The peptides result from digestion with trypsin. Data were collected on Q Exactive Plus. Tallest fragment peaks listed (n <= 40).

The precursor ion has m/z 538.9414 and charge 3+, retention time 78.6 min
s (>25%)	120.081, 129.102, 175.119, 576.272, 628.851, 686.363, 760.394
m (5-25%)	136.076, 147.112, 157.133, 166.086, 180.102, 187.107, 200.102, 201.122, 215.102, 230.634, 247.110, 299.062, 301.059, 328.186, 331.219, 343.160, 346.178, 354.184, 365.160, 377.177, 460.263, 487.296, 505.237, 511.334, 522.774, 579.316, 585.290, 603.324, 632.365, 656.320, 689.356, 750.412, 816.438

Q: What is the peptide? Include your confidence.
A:
- VQDLEAAQALAQSDR (prob. 0.98)

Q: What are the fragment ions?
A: [(576.27, "y5"), (175.12, "y1"), (760.39, "y7"), (689.36, "y6"), (505.24, "y4"), (656.32, "b6"), (377.18, "y3"), (343.16, "b3"), (585.29, "b5")]

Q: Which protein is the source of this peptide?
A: Unconventional myosin-Vb (Myo5b, P21271), residues 1404 to 1418.

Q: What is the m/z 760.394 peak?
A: The peak at m/z 760.394 is y7: the last 7 residues (ALAQSDR), charge 1+.

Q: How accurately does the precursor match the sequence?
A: The mass error is +0.9 ppm, as the calculated m/z is 538.9409.

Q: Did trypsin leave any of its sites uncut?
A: Count: 0.